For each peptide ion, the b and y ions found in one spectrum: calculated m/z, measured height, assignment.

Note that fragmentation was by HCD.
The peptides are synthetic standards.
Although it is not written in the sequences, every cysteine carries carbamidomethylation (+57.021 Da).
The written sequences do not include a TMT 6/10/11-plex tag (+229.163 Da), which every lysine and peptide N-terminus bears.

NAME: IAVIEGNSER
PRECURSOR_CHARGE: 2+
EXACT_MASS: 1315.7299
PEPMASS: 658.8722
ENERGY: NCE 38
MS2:
175.119(94%) (y1+)
304.162(10%) (y2+)
343.254(91%) (b1+)
391.194(10%) (y3+)
414.291(93%) (b2+)
505.237(3%) (y4+)
513.360(100%) (b3+)
562.258(75%) (y5+)
626.444(57%) (b4+)
691.301(19%) (y6+)
755.486(39%) (b5+)
804.385(31%) (y7+)
812.508(20%) (b6+)
903.453(28%) (y8+)
926.551(14%) (b7+)
974.490(90%) (y9+)
1013.583(7%) (b8+)
1142.625(15%) (b9+)

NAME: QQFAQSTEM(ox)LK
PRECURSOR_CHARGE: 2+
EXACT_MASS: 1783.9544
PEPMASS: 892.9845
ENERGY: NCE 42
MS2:
358.229(100%) (b1+)
376.276(58%) (y1+)
486.287(87%) (b2+)
489.360(29%) (y2+)
633.356(53%) (b3+)
704.393(45%) (b4+)
832.451(35%) (b5+)
919.484(12%) (b6+)
1020.531(10%) (b7+)
1149.574(9%) (b8+)

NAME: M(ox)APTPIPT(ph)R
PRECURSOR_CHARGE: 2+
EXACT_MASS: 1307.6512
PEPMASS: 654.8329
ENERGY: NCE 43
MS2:
175.119(100%) (y1+)
377.206(48%) (b1+)
448.243(32%) (b2+)
545.295(6%) (b3+)
646.343(36%) (b4+)
856.480(9%) (b6+)

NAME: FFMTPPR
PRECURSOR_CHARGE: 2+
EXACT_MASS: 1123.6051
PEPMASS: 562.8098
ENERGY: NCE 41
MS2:
175.119(100%) (y1+)
272.172(10%) (y2+)
369.224(44%) (y3+)
377.239(53%) (b1+)
470.272(12%) (y4+)
524.307(85%) (b2+)
601.313(10%) (y5+)
655.348(76%) (b3+)
748.381(23%) (y6+)
756.395(48%) (b4+)
950.501(7%) (b6+)

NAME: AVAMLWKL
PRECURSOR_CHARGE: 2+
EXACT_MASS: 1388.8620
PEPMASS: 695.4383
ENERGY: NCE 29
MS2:
301.207(33%) (b1+)
400.276(36%) (b2+)
471.313(27%) (b3+)
489.360(20%) (y2+)
602.353(28%) (b4+)
629.891(100%) (b7++)
675.439(38%) (y3+)
715.437(39%) (b5+)
788.523(26%) (y4+)
901.517(11%) (b6+)
919.564(23%) (y5+)
990.601(39%) (y6+)
1089.669(27%) (y7+)

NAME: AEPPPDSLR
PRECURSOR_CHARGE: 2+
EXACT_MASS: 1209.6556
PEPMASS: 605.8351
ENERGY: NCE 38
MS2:
175.119(36%) (y1+)
288.203(4%) (y2+)
301.207(32%) (b1+)
342.687(3%) (y6++)
375.235(84%) (y3+)
391.214(1%) (y7++)
430.250(100%) (b2+)
527.303(29%) (b3+)
587.315(4%) (y5+)
684.367(8%) (y6+)
781.420(81%) (y7+)
836.435(19%) (b6+)
910.463(5%) (y8+)
923.467(7%) (b7+)

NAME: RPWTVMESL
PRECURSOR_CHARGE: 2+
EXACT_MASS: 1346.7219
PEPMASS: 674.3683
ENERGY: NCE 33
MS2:
132.102(15%) (y1+)
219.134(28%) (y2+)
348.177(3%) (y3+)
385.729(8%) (b4++)
386.271(18%) (b1+)
435.263(21%) (b5++)
500.784(36%) (b6++)
565.305(100%) (b7++)
608.821(52%) (b8++)
669.403(2%) (b3+)
770.451(5%) (b4+)
869.519(17%) (b5+)
962.465(3%) (y8+)
1000.560(10%) (b6+)
1129.603(15%) (b7+)
1216.635(4%) (b8+)

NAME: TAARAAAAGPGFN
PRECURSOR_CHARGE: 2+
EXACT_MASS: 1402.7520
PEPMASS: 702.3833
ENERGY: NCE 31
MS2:
133.061(8%) (y1+)
280.129(10%) (y2+)
331.218(11%) (b1+)
337.151(1%) (y3+)
386.237(4%) (b6++)
402.255(5%) (b2+)
421.756(6%) (b7++)
434.203(28%) (y4+)
457.274(11%) (b8++)
473.292(3%) (b3+)
485.785(18%) (b9++)
491.225(24%) (y5+)
534.312(13%) (b10++)
562.262(6%) (y6+)
562.822(45%) (b11++)
629.393(4%) (b4+)
633.299(3%) (y7+)
636.357(100%) (b12++)
700.430(2%) (b5+)
771.467(5%) (b6+)
842.505(7%) (b7+)
913.542(12%) (b8+)
970.563(14%) (b9+)
1002.512(3%) (y11+)
1073.549(5%) (y12+)
1124.637(5%) (b11+)
1271.706(1%) (b12+)

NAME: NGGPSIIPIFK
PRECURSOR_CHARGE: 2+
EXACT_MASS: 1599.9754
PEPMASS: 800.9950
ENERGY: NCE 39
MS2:
344.213(22%) (b1+)
376.276(45%) (y1+)
401.235(14%) (b2+)
458.256(20%) (b3+)
523.344(33%) (y2+)
555.309(3%) (b4+)
636.428(4%) (y3+)
642.341(31%) (b5+)
733.481(100%) (y4+)
755.425(52%) (b6+)
846.565(17%) (y5+)
868.509(51%) (b7+)
959.649(2%) (y6+)
1078.646(5%) (b9+)
1143.734(3%) (y8+)
1225.714(3%) (b10+)

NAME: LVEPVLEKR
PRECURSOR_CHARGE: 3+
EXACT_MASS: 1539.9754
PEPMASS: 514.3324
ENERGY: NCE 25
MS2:
175.119(12%) (y1+)
266.692(87%) (y2++)
331.213(2%) (y3++)
343.254(5%) (b1+)
387.755(2%) (y4++)
442.323(4%) (b2+)
485.816(100%) (y6++)
550.337(4%) (y7++)
571.365(55%) (b3+)
599.871(15%) (y8++)
683.939(23%) (b8++)
767.486(10%) (b5+)
774.503(2%) (y4+)
880.570(2%) (b6+)
970.625(2%) (y6+)
1009.613(26%) (b7+)

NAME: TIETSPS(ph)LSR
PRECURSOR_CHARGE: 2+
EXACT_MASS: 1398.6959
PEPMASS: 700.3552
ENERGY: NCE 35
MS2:
175.119(100%) (y1+)
262.151(23%) (y2+)
331.218(83%) (b1+)
375.235(27%) (y3+)
444.302(36%) (b2+)
573.345(62%) (b3+)
674.392(46%) (b4+)
761.424(83%) (b5+)

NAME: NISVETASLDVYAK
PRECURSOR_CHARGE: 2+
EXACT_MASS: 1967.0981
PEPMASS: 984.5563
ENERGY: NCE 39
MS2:
344.213(100%) (b1+)
376.276(60%) (y1+)
447.313(45%) (y2+)
457.297(51%) (b2+)
544.329(62%) (b3+)
610.376(48%) (y3+)
643.398(32%) (b4+)
709.445(52%) (y4+)
772.440(44%) (b5+)
824.472(19%) (y5+)
873.488(23%) (b6+)
937.556(10%) (y6+)
944.525(20%) (b7+)
1024.588(17%) (y7+)
1031.557(16%) (b8+)
1095.625(12%) (y8+)
1144.641(5%) (b9+)
1196.672(11%) (y9+)
1259.668(31%) (b10+)
1325.715(11%) (y10+)
1358.736(9%) (b11+)
1424.783(5%) (y11+)
1511.815(9%) (y12+)
1521.800(4%) (b12+)
1592.837(2%) (b13+)
1624.900(4%) (y13+)